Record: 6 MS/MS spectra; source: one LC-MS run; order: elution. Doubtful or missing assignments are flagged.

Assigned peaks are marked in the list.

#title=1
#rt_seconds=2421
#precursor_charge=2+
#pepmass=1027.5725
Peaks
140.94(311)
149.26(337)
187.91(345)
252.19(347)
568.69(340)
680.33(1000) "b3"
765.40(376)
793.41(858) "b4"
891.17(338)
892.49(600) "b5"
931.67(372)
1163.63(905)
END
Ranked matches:
1. (+304.21)-NC(+57.02)TIVSPDAGGAK(+304.21)R, 60%

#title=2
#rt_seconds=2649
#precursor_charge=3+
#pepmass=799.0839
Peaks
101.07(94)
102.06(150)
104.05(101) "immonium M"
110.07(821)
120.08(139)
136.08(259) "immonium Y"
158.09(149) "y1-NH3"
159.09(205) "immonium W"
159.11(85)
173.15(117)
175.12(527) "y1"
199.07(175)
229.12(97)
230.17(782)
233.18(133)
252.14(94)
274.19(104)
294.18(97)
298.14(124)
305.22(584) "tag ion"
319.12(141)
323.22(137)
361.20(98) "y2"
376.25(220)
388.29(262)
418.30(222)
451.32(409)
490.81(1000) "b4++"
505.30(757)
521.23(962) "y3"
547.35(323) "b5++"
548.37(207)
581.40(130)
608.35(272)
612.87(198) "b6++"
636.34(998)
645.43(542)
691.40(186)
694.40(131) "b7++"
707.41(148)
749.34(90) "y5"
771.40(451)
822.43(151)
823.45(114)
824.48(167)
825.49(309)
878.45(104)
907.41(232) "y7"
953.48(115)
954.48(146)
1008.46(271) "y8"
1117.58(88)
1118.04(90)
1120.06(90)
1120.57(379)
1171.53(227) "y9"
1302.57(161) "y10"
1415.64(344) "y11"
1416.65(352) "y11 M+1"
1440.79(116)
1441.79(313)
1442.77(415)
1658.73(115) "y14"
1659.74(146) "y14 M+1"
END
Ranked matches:
1. (+304.21)-K(+304.21)GADIMYTGTLDC(+57.02)WR, 90%

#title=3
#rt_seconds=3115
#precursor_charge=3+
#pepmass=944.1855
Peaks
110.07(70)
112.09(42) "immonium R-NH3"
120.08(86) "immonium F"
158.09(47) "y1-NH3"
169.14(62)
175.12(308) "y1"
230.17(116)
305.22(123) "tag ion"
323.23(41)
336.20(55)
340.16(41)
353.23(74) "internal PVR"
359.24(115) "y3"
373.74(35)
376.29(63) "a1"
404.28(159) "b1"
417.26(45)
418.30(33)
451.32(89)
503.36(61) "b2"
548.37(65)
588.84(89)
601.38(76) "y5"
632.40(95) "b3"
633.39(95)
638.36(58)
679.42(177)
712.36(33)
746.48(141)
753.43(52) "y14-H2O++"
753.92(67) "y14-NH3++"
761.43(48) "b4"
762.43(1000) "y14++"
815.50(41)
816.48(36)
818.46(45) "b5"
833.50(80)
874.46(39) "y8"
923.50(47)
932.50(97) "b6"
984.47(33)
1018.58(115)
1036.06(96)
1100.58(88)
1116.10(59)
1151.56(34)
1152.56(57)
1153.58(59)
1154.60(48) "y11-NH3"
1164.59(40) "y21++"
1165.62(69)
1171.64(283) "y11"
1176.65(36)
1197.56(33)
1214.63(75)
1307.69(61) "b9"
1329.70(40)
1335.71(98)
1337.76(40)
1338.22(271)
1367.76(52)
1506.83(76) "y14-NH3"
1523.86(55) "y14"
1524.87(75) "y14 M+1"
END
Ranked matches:
1. (+304.21)-VVEEGNLFDPVRPSLGSELEALR, 99%

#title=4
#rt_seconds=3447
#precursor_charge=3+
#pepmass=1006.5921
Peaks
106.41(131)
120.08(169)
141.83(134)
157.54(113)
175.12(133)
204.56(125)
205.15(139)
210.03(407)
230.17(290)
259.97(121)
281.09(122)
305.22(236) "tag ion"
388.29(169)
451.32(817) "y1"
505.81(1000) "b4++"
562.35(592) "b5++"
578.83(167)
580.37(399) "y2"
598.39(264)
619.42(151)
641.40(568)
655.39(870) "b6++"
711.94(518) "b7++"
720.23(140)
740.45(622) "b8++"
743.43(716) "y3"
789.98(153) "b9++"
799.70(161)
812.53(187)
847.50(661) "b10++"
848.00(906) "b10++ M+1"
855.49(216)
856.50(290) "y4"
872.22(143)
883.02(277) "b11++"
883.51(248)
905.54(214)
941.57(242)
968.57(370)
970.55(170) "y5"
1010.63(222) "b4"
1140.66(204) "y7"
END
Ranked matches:
1. (+304.21)-K(+304.21)GTDLWLGVDALGLNIYEK(+304.21), 99%

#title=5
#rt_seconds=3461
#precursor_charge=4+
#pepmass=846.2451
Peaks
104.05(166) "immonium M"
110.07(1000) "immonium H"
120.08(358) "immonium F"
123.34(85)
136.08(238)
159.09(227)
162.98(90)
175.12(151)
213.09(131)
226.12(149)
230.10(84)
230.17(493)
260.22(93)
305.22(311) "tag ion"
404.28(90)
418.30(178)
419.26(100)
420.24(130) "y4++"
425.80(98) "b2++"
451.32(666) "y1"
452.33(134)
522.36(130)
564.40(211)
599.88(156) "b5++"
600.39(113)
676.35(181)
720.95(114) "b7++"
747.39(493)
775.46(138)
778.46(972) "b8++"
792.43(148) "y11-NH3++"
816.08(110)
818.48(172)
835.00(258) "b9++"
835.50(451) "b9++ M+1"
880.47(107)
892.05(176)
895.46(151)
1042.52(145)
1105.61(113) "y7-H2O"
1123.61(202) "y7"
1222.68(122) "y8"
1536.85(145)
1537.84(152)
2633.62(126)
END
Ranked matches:
1. (+304.21)-K(+304.21)IFSNLEDILQLHVGLNEQMK(+304.21), 90%

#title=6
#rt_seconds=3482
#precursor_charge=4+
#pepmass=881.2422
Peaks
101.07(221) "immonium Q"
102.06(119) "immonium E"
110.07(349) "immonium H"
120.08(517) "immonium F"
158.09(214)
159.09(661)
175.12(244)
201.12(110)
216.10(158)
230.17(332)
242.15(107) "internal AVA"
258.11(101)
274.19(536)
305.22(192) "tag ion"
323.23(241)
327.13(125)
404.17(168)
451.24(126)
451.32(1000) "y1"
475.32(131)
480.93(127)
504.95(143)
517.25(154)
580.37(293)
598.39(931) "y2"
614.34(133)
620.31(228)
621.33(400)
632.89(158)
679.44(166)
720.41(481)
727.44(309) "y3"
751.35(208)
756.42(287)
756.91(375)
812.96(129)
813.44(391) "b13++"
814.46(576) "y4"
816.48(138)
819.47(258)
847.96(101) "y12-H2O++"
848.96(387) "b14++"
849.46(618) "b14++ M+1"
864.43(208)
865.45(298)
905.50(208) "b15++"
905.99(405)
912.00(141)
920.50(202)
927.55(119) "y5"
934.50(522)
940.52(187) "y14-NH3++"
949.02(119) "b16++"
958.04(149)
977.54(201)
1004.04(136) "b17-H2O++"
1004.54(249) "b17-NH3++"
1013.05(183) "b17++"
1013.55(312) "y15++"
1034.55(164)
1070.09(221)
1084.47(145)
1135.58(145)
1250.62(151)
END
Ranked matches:
1. (+304.21)-NAPPSFAVAVTHEAISQLLQTDLSEFK(+304.21), 90%
Probable second peptide in the scan: (+304.21)-GAGMVVDWEQETGLLMSSGDVR/3 at m/z 881.11, with 175.12 -> y1; 274.19 -> y2; 620.31 -> y6; 720.41 -> b5; 751.35 -> y7; 864.43 -> y8; 934.50 -> b7

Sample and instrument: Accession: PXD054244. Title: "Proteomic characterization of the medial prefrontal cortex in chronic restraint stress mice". Organism of origin: Mus musculus. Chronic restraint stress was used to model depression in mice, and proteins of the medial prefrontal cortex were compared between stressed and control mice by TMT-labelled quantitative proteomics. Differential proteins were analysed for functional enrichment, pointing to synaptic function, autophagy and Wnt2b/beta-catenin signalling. Sample conditions: material: medial prefrontal cortex. enzyme=trypsin. The instrument used was Orbitrap Fusion Lumos.